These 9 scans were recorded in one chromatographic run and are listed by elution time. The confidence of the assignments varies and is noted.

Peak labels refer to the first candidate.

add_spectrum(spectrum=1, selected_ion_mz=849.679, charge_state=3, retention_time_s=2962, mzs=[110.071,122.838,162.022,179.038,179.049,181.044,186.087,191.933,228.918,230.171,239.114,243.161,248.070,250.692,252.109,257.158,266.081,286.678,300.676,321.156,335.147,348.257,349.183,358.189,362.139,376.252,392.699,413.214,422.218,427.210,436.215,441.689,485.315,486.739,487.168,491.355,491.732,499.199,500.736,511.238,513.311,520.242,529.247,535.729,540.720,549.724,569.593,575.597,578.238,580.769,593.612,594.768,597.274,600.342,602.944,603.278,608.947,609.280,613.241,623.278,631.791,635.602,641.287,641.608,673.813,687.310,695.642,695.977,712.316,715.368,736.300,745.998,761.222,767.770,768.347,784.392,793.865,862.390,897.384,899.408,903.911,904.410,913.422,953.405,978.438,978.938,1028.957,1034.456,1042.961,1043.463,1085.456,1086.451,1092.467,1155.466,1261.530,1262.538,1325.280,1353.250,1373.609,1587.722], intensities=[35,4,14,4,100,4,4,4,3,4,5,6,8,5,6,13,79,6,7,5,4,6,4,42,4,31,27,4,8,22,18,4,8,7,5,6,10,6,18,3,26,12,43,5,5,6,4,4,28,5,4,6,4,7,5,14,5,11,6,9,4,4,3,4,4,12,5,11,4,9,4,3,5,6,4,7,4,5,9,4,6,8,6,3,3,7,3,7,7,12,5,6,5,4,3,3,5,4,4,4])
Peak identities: 179.049 = y1; 266.081 = y2; 529.247 = b8-H3PO4(2+); 358.189 = b4(2+); 110.071 = imm(H); 376.252 = b1; 578.238 = b8(2+); 392.699 = b5-H3PO4(2+); 513.311 = b2; 436.215 = b6-H3PO4(2+); 500.736 = b7-H3PO4(2+); 257.158 = b2(2+); 1043.463 = b17-H3PO4(2+) M+1; 687.310 = b11-H3PO4(2+); 715.368 = b4; 623.278 = b10-H3PO4(2+); 485.315 = a2; 248.070 = y2-H2O; 784.392 = b5-H3PO4; 1042.961 = b17-H3PO4(2+); 600.342 = b3; 978.938 = b16-H3PO4(2+) M+1; 300.676 = b3(2+); 549.724 = b7(2+); 499.199 = internal-HTME; 252.109 = internal-NH; 348.257 = a1; 594.768 = b9-H3PO4(2+); 540.720 = b7-H2O(2+); 239.114 = internal-HT; 862.390 = b14-H3PO4(2+); 441.689 = b5(2+); 362.139 = internal-TME; 349.183 = b4-H2O(2+); 793.865 = b13-H3PO4(2+); 1373.609 = b11-H3PO4; 736.300 = b11(2+); 186.087 = internal-GQ; 1155.466 = b8; 978.438 = b16-H3PO4(2+); 1262.538 = y11 M+1; 1261.530 = y11
Proposed peptides:
- (+304.21)-AHSDS(+79.97)SEGMGQVNHTMEVSC(+57.02) (confidence 98%)
Formula: C91[13C]7H157N28[15N]2O41PS3
Explained intensity: 65%
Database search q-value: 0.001
Neutral mass: 2546.015 Da
Specificity: one end was not made by the enzyme
Stretches of unproven order: S6-E7, G10-Q11, V12-V18

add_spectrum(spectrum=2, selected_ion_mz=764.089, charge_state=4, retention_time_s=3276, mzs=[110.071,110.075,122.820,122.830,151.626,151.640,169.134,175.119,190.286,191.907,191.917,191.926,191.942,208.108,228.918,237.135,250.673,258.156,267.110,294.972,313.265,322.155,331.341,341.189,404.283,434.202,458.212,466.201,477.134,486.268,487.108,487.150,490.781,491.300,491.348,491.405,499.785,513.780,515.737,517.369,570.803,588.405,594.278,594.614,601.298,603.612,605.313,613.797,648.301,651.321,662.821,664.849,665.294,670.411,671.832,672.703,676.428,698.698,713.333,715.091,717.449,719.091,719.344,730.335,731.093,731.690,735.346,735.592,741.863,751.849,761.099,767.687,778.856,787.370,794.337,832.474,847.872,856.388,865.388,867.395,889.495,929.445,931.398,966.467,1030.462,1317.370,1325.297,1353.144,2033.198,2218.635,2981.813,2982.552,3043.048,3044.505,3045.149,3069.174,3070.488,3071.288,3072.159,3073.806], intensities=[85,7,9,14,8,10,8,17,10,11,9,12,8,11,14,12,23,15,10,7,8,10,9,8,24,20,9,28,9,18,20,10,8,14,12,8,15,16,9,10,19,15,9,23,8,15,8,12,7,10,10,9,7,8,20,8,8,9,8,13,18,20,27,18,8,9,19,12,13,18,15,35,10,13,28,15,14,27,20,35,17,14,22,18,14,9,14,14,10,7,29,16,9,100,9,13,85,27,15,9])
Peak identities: 110.071 = imm(H); 867.395 = y7-CH4SO; 466.201 = y7(2+); 794.337 = y6; 404.283 = b1; 931.398 = y7; 865.388 = b14-H3PO4(2+); 434.202 = y7-CH4SO(2+); 570.803 = b8(2+); 730.335 = y6-CH4SO; 486.268 = y4-CH4SO; 717.449 = b4; 966.467 = y8-CH4SO; 889.495 = b6; 175.119 = y1; 513.780 = b7(2+); 588.405 = b3; 832.474 = b5; 258.156 = y2-CH4SO; 1030.462 = y8; 613.797 = y10(2+); 322.155 = y2; 517.369 = b2; 515.737 = y8(2+); 605.313 = b9-H3PO4(2+); 601.298 = y5-CH4SO; 665.294 = y5; 648.301 = y11-H2O(2+)
Proposed peptides:
- (+304.21)-VLAEN(+0.98)GHNS(+79.97)DC(+57.02)ASSPVVHEDVEM(+15.99)R (confidence 90%)
Formula: C115[13C]7H195N34[15N]2O49PS2
Explained intensity: 33%
Neutral mass: 3052.327 Da
Stretches of unproven order: S9-S14, P15-V16, D20-E22

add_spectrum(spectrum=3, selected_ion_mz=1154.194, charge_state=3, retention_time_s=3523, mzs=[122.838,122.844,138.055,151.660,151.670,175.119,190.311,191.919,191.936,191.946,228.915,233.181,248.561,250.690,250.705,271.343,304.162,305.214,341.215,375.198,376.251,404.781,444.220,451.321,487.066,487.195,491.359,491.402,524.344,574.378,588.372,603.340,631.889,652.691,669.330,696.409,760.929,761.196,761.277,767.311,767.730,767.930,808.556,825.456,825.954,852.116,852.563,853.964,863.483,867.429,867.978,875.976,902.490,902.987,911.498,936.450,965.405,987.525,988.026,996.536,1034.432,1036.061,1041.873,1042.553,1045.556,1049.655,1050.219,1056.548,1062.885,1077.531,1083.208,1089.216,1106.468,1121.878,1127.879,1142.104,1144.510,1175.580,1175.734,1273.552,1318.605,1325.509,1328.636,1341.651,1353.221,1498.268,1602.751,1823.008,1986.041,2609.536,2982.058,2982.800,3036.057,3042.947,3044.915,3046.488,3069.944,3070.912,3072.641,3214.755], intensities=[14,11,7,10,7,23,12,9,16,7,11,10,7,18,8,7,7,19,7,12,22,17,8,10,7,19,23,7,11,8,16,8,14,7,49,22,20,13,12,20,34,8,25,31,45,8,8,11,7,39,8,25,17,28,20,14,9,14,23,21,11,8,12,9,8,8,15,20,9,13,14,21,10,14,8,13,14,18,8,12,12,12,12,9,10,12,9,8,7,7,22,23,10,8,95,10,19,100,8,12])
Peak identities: 669.330 = y6-H3PO4; 825.954 = b10(2+) M+1; 867.429 = y8-H3PO4; 825.456 = b10(2+); 902.987 = b12-NH3(2+); 808.556 = b2; 875.976 = b11(2+); 175.119 = y1; 376.251 = b1; 696.409 = b8(2+); 996.536 = b14-H3PO4(2+); 767.311 = y6; 760.929 = b9(2+); 911.498 = b12(2+); 305.214 = tag ion; 404.781 = b2(2+); 902.490 = b12-H2O(2+); 588.372 = b6(2+); 631.889 = b7(2+); 1273.552 = y12-H3PO4; 375.198 = y3; 1034.432 = y9-H3PO4; 524.344 = b5(2+); 965.405 = y8; 444.220 = y4-H3PO4; 1175.734 = b6; 304.162 = y2
Proposed peptides:
- (+304.21)-AK(+304.21)PAAQSEEETATS(+79.97)PAAS(+79.97)PTPQS(+79.97)AER (confidence 90%)
- (+304.21)-AK(+304.21)PAAQSEEETAT(+79.97)SPAAS(+79.97)PTPQS(+79.97)AER (confidence 5%)
Formula: C123[13C]14H227N34[15N]4O59P3
Explained intensity: 35%
Neutral mass: 3459.560 Da
Stretches of unproven order: P3-A5, T13-S18, P19-T20, P21-S23

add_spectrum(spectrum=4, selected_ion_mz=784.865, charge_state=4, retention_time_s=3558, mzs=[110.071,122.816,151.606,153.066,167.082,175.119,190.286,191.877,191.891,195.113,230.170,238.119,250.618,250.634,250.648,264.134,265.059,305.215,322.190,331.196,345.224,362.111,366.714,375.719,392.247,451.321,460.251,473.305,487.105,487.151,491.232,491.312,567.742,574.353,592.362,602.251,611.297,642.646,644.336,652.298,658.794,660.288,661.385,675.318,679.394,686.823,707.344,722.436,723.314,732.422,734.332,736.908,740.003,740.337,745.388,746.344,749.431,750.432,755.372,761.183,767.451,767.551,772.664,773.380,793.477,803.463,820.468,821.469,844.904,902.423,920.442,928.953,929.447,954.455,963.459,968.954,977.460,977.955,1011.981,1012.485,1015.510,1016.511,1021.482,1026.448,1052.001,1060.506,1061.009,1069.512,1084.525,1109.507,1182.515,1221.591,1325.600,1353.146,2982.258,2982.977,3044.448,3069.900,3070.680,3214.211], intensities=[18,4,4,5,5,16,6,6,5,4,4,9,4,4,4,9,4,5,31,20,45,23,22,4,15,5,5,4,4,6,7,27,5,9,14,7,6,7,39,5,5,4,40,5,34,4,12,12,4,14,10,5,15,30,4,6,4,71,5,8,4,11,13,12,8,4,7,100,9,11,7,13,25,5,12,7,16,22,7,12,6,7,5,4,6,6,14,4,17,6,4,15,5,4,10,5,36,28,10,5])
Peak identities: 821.469 = b6; 750.432 = b5; 345.224 = y3; 661.385 = b4-H2O; 679.394 = b4; 491.312 = b2; 929.447 = y17-H3PO4(2+) M+1; 362.111 = internal-PPS(+79.97); 110.071 = imm(H); 1084.525 = y10-H3PO4; 175.119 = y1; 392.247 = b1; 1221.591 = y11-H3PO4; 732.422 = b5-H2O; 592.362 = b3; 772.664 = y20(3+); 928.953 = y17-H3PO4(2+); 1012.485 = b17-H2O(2+); 722.436 = a5; 844.904 = y15-H3PO4(2+); 574.353 = b3-H2O; 793.477 = a6; 968.954 = b16-H2O(2+); 611.297 = y11-H3PO4(2+); 1109.507 = y20-H3PO4(2+); 755.372 = y7-H3PO4; 1021.482 = b17(2+); 652.298 = y17(3+); 675.318 = y12-H3PO4(2+); 305.215 = tag ion; 460.251 = y4; 1069.512 = b18-NH3(2+); 803.463 = b6-H2O; 1182.515 = y10; 195.113 = internal-PP; 265.059 = internal-PS(+79.97); 473.305 = b2-H2O; 660.288 = y11(2+)
Proposed peptides:
- (+304.21)-SVTSAAPPS(+79.97)PATTHQHSLEEPS(+79.97)N(+0.98)GIR (confidence 90%)
Formula: C120[13C]7H205N35[15N]2O51P2
Explained intensity: 51%
Neutral mass: 3135.431 Da
Stretches of unproven order: P7-S9, P10-Q15, L18-S22, G24-I25

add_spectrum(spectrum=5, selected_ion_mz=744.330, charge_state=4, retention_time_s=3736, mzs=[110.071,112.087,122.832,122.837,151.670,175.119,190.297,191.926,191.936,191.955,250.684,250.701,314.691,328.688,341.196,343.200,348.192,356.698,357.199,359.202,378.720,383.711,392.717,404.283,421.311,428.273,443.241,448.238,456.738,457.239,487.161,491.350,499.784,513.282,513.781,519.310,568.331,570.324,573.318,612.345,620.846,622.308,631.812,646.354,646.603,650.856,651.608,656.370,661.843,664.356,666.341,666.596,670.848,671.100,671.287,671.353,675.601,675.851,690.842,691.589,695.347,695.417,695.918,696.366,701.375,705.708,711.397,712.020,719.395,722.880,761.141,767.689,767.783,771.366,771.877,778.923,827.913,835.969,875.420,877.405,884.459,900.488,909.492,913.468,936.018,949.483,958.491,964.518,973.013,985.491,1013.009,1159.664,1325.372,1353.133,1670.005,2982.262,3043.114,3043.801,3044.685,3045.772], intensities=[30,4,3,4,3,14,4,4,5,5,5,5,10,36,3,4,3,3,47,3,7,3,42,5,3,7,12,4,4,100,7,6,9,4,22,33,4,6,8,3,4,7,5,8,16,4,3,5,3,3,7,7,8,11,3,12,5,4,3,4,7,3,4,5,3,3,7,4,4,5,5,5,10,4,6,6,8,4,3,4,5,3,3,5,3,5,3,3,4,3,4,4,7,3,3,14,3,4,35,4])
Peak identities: 457.239 = b6(2+); 357.199 = b4(2+); 392.717 = b5(2+); 328.688 = b3(2+); 519.310 = b2; 110.071 = imm(H); 513.781 = b7(2+); 175.119 = y1; 428.273 = y3; 570.324 = b8(2+); 656.370 = b3; 913.468 = b6; 404.283 = b1; 448.238 = b6-H2O(2+); 112.087 = imm(R-NH3); 620.846 = b9(2+); 343.200 = internal-ITQ; 568.331 = y5-H3PO4; 348.192 = b4-H2O(2+); 383.711 = b5-H2O(2+)
Proposed peptides:
- (+304.21)-VDHGAEIITQS(+79.97)PSRS(+79.97)S(+79.97)VAS(+79.97)PRR (confidence 35%)
- (+304.21)-VDHGAEIITQS(+79.97)PS(+79.97)RS(+79.97)SVAS(+79.97)PRR (confidence 30%)
- (+304.21)-VDHGAEIITQS(+79.97)PS(+79.97)RSS(+79.97)VAS(+79.97)PRR (confidence 25%)
Neutral mass: 2973.291 Da

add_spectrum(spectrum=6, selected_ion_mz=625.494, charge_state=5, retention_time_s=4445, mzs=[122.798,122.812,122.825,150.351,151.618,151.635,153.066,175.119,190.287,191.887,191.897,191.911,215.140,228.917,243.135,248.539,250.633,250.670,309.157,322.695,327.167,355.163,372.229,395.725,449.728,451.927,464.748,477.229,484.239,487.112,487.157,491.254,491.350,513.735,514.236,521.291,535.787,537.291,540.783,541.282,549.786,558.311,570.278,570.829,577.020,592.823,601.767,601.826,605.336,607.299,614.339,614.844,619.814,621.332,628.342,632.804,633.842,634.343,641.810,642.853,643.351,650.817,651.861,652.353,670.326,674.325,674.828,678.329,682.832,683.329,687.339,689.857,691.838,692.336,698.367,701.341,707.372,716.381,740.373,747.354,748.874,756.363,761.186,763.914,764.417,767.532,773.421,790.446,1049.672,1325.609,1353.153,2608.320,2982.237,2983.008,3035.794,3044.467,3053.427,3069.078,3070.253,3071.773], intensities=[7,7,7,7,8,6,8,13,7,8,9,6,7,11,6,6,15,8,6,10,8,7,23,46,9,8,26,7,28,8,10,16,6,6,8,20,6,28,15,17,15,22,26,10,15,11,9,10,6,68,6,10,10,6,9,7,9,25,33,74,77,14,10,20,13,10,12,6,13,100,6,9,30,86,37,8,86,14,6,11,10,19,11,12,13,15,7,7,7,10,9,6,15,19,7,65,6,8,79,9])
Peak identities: 692.336 = b10-H2O(2+); 607.299 = b8(2+); 395.725 = y6(2+); 641.810 = b9-H2O(2+); 691.838 = y12-H3PO4(2+); 537.291 = y4; 484.239 = b6-H2O(2+); 570.278 = y9-H3PO4(2+); 372.229 = b4-H3PO4(2+); 558.311 = b8-H3PO4(2+); 652.353 = b10-H3PO4(2+); 756.363 = y13-H3PO4(2+); 541.282 = b7-H2O(2+) M+1; 540.783 = b7-H2O(2+); 549.786 = b7(2+); 650.817 = b9(2+); 175.119 = y1; 322.695 = b3-H3PO4(2+); 601.826 = b9-H3PO4(2+); 748.874 = b11-H2O(2+); 619.814 = y10-H3PO4(2+); 449.728 = b5(2+); 514.236 = y8-H3PO4(2+) M+1; 701.341 = b10(2+); 773.421 = y6-NH3; 790.446 = y6; 513.735 = y8-H3PO4(2+)
Proposed peptides:
- (+304.21)-RNS(+79.97)VGSLDSTIEGSVIS(+79.97)S(+79.97)PRPHQR (confidence 99%)
Formula: C114[13C]7H207N38[15N]2O50P3
Explained intensity: 34%
Neutral mass: 3122.434 Da
Stretches of unproven order: R1-G5, S6-L7, I11-S18, P19-R20, P21-Q23

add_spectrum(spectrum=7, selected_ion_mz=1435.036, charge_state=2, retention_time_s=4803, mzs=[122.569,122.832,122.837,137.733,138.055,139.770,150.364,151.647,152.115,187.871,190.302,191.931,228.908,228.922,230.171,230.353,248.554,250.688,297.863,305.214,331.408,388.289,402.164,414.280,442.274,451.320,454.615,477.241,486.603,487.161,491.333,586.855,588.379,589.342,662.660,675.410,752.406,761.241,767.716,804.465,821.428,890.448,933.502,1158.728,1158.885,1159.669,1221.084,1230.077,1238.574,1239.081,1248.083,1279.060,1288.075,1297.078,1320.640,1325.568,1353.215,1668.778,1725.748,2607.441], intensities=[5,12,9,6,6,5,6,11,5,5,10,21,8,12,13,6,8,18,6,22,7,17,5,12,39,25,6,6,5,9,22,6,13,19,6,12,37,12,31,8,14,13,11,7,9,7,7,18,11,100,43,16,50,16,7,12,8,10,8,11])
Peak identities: 442.274 = b1; 752.406 = b3; 451.320 = y1; 305.214 = tag ion; 589.342 = b2; 821.428 = b4-H3PO4; 588.379 = y2; 675.410 = y3; 414.280 = a1; 933.502 = y5
Proposed peptides:
- (+304.21)-HFYS(+79.97)S(+79.97)S(+79.97)ES(+79.97)EEEEESHK(+304.21) (confidence 90%)
Formula: C97[13C]14H167N23[15N]4O53P4
Explained intensity: 23%
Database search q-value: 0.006
Neutral mass: 2868.057 Da
Stretches of unproven order: S4-E11

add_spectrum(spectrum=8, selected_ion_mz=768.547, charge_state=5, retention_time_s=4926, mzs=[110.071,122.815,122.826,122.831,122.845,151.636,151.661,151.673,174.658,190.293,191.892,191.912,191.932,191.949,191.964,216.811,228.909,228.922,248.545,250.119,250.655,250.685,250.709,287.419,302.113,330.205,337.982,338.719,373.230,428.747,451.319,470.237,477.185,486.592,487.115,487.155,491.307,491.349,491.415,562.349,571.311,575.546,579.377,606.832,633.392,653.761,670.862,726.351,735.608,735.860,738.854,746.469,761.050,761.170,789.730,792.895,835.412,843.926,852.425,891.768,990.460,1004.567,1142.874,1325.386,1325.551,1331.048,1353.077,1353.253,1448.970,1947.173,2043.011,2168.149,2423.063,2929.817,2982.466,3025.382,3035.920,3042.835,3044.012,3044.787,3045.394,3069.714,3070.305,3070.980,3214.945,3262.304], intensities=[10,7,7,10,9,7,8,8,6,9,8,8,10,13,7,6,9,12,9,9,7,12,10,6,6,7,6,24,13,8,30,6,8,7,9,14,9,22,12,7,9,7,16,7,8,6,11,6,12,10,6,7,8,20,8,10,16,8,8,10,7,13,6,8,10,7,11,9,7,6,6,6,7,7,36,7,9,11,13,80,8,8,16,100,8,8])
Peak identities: 451.319 = y1; 338.719 = y3(2+); 579.377 = y2; 1004.567 = b7; 373.230 = y4-H3PO4(2+); 670.862 = b10(2+); 792.895 = b12(2+); 110.071 = imm(H); 571.311 = b8(2+); 633.392 = b4; 606.832 = b9(2+); 746.469 = b5; 562.349 = y2-NH3; 330.205 = y3-NH3(2+)
Proposed peptides:
- (+304.21)-SAAVLEEHAQEDTAQETHLS(+79.97)S(+79.97)PAES(+79.97)PQK(+304.21) (confidence 55%)
- (+304.21)-SAAVLEEHAQEDTAQET(+79.97)HLSS(+79.97)PAES(+79.97)PQK(+304.21) (confidence 15%)
- (+304.21)-SAAVLEEHAQEDT(+79.97)AQETHLSS(+79.97)PAES(+79.97)PQK(+304.21) (confidence 5%)
- (+304.21)-SAAVLEEHAQEDTAQET(+79.97)HLS(+79.97)SPAES(+79.97)PQK(+304.21) (confidence 5%)
- something unlisted (confidence 20%)
Neutral mass: 3837.699 Da

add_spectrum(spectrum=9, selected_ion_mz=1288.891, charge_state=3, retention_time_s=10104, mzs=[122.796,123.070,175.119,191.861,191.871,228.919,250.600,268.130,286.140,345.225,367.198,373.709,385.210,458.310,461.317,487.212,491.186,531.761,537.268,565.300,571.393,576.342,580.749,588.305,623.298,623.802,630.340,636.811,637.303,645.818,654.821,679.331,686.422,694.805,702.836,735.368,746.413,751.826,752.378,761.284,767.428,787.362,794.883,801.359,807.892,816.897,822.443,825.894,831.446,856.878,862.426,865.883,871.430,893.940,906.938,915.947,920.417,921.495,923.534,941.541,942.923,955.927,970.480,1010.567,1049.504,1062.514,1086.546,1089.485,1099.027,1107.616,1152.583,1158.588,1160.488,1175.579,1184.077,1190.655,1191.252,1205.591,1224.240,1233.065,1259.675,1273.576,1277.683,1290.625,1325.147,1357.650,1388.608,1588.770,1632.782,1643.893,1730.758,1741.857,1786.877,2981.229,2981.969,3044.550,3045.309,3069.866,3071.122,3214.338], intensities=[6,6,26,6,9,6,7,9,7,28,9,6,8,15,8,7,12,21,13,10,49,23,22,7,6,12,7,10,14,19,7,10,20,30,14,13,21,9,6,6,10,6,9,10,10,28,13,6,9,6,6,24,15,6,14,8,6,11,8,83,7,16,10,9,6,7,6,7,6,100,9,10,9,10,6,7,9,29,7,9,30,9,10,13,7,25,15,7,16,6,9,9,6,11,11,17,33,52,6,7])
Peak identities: 1107.616 = y11-H3PO4; 941.541 = y9; 571.393 = y5; 1205.591 = y11; 345.225 = y3; 175.119 = y1; 576.342 = b2; 580.749 = b7(2+); 531.761 = b7-H3PO4(2+); 746.413 = b4-H3PO4; 686.422 = y6; 955.927 = b15-NH3(2+); 458.310 = y4; 1273.576 = b8; 1160.488 = b7; 268.130 = internal-GVE-H2O; 1010.567 = y10-H3PO4; 923.534 = y9-H2O; 461.317 = b1; 1062.514 = b7-H3PO4; 588.305 = b8-H3PO4(2+); 286.140 = internal-GVE; 373.709 = b4-H3PO4(2+); 920.417 = y17-H3PO4(2+); 856.878 = b13-NH3(2+)
Proposed peptides:
- (+304.21)-RDTS(+79.97)SNDINGGVEPTPS(+79.97)TVST(+79.97)PS(+79.97)PSADLLGLR (confidence 55%)
- (+304.21)-RDTS(+79.97)SNDINGGVEPT(+79.97)PSTVST(+79.97)PS(+79.97)PSADLLGLR (confidence 20%)
- (+304.21)-RDTS(+79.97)SNDINGGVEPTPS(+79.97)TVS(+79.97)TPS(+79.97)PSADLLGLR (confidence 5%)
- something unlisted (confidence 20%)
Neutral mass: 3863.651 Da

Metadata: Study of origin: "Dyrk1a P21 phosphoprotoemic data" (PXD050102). Species: Mus musculus. Sample conditions: material: whole brain; time: postnatal day 21; extract: phosphopeptide immunoaffinity enrichment. Proteins were digested with trypsin. Instrument: Orbitrap Fusion, HCD.